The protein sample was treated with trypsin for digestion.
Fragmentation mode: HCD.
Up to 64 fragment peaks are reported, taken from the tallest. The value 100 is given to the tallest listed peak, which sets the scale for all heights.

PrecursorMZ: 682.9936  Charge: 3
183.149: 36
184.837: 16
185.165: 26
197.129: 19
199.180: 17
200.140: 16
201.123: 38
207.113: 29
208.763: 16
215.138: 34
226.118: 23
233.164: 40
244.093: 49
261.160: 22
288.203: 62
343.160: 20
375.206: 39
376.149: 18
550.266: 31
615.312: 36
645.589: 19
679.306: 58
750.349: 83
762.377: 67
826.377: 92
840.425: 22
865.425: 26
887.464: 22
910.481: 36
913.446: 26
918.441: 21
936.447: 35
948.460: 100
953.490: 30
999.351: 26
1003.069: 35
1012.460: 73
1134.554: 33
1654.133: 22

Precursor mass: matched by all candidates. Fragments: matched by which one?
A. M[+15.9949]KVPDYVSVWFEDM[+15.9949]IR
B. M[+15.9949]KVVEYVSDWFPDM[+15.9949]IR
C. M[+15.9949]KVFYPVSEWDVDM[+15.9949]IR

The answer is M[+15.9949]KVPDYVSVWFEDM[+15.9949]IR, option A. For the b and y ions, the match counts are 8 for A, 3 for B and 3 for C.

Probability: 99%
Fragment assignments:
mz,ion
288.203,y2
550.266,y4
679.306,y5
826.377,y6
1012.460,y7
375.206,b3
750.349,b6
936.447,b8
615.312,y5-CH4SO
762.377,y6-CH4SO
948.460,y7-CH4SO
1134.554,y9-CH4SO
918.441,b8-H2O
376.149,int PDY